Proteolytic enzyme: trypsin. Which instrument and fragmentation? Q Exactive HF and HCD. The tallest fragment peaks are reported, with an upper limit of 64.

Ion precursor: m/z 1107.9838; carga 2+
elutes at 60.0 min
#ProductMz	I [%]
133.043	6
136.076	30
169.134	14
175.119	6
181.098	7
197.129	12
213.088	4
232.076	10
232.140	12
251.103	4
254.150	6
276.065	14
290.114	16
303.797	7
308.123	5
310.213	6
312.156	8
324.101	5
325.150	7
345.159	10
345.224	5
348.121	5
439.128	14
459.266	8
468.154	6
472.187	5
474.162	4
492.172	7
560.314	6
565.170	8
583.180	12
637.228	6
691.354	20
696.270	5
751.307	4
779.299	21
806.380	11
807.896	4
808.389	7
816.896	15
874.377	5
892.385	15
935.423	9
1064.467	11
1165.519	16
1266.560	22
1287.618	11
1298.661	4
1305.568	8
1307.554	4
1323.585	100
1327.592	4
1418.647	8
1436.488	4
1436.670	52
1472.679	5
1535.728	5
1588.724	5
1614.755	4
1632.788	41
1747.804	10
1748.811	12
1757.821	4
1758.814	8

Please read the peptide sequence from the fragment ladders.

With m/z 1107.9838 and charge 2+, the precursor has a neutral mass of 2213.953 Da.

y ladder, read from the C-terminal end, beginning with water plus a proton (19.018):
y1 175.119: +156.101 = R
y2 232.140: +57.021 = G
y3 345.224: +113.084 = L/I
y4 459.266: +114.042 = N
y5 560.314: +101.048 = T
y6 691.354: +131.040 = M
y7 806.380: +115.026 = D
y8 935.423: +129.043 = E
y9 1064.467: +129.044 = E
y10 1165.519: +101.052 = T
y11 1266.560: +101.041 = T
y12 1323.585: +57.025 = G
y13 1436.670: +113.085 = L/I
y14 1535.728: +99.058 = V
y15 1632.788: +97.060 = P
y16 1747.804: +115.016 = D
From the final y ion to the full peptide (MH+): 467.16 = an open gap

The b-ion series, read from the N-terminus, with a start of 1.007 (one proton):
b? 308.123: +307.116 = a gap consistent with C(+57.02) + F
b? 468.154: +160.031 = C(+57.02)
b? 583.180: +115.026 = D
b? 779.299: +196.119 = a gap consistent with P + V
b? 892.385: +113.086 = L/I

Putting the steps together: [307.116]C[+57.0215]DPVLGTTEEDMTNLGR. This is not a full sequence. L stands for leucine or isoleucine, which have the same mass.

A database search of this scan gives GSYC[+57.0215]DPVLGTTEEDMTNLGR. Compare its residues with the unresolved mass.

- GSY: calculated 307.117, observed 307.116
Its calculated mass is 2213.957 Da, and the precursor gives 2213.953.

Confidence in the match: high, 99%
Fragment annotation: Imm-C(cam) = 133.043; Imm-Y = 136.076; internal PV-CO = 169.134; y1 = 175.119; internal PV = 197.129; internal DP = 213.088; y2 = 232.140; internal SY = 251.103; internal C[+57.0215]D = 276.065; b3-H2O = 290.114; b3 = 308.123; internal PVL = 310.213; internal DPV = 312.156; internal YC[+57.0215] = 324.101; y3 = 345.224; internal DMT = 348.121; internal YC[+57.0215]D = 439.128; y4 = 459.266; b4 = 468.154; internal C[+57.0215]DPV = 472.187; y5 = 560.314; b5-H2O = 565.170; b5 = 583.180; y6 = 691.354; a7 = 751.307; b7 = 779.299; y7 = 806.380; y15-H2O 2+ = 807.896; y15-NH3 2+ = 808.389; y15 2+ = 816.896; b8-H2O = 874.377; b8 = 892.385; y8 = 935.423; y9 = 1064.467; y10 = 1165.519; y11 = 1266.560; y12-H2O = 1305.568; y12 = 1323.585; y13-H2O = 1418.647; y13 = 1436.670; y14 = 1535.728; y15 = 1632.788; y16 = 1747.804; y16 iso1 = 1748.811